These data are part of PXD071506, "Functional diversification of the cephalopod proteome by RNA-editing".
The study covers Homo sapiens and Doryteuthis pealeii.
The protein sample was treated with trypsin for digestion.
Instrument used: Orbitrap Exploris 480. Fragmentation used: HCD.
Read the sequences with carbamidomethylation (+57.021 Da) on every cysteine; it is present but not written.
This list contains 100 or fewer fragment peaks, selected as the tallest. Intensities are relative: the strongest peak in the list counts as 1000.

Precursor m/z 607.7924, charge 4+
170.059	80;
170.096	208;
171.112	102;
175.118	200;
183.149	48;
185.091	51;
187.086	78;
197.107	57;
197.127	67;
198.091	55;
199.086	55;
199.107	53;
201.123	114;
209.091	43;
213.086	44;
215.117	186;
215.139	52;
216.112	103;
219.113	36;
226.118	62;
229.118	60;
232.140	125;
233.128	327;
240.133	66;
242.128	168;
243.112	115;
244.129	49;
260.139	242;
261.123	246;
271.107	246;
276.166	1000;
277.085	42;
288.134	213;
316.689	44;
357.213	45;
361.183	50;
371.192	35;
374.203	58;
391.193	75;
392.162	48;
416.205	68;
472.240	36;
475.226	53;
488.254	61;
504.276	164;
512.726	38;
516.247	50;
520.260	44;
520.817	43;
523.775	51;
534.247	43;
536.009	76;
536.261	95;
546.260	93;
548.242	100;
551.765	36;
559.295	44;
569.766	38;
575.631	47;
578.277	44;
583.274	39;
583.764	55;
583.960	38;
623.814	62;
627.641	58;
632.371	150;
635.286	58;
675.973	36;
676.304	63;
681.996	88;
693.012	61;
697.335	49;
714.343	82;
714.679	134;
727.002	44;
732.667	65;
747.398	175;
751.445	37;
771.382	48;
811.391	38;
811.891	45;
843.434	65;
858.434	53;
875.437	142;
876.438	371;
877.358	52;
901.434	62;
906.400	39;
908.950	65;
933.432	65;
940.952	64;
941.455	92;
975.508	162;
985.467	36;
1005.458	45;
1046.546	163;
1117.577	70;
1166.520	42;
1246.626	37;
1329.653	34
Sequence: WTPYMKDIM[Oxidation]EAAVEDKLDTR - confident
Mods: oxidation on M9; Formula: C106H166N26O35S2; Monoisotopic mass: 2427.1450 Da; Share of listed intensity explained: 62%; Bonds covered: 17 of 19; Protein: Sec1-like protein (O62547); Neutral mass: 2427.140 Da; Order not fixed by the main ion series: W1-T2, D7-I8
Marked peaks:
175.118  y(1)
276.166  y(2)
391.193  y(3)
504.276  y(4)
632.371  y(5)
316.689  y(5) 2+
747.398  y(6)
374.203  y(6) 2+
876.438  y(7)
975.508  y(8)
488.254  y(8) 2+
1046.546  y(9)
523.775  y(9) 2+
1117.577  y(10)
559.295  y(10) 2+
1246.626  y(11)
623.814  y(11) 2+
697.335  y(12) 2+
811.391  y(14) 2+
875.437  y(15) 2+
583.960  y(15) 3+
940.952  y(16) 2+
627.641  y(16) 3+
681.996  y(17) 3+
714.343  y(18) 3+
536.009  y(18) 4+
288.134  b(2)
244.129  y(4)-NH3 2+
858.434  y(7)-H2O
1329.653  y(12)-CH4SO
843.434  y(15)-CH4SO 2+
260.139  a(2)
171.112  int(AV)
199.107  int(TP)
201.123  int(DI-CO)
229.118  int(DI)
233.128  int(PY-CO)
261.123  int(PY)
277.085  int(M[Oxidation]E)
357.213  int(KDI)
371.192  int(EAAV)
392.162  int(PYM)
472.240  int(VEDK)
520.260  int(PYMK)
635.286  int(PYMKD)
536.261  y(18) 4+ iso1
714.679  y(18) 3+ iso1
811.891  y(14) 2+ iso1
941.455  y(16) 2+ iso1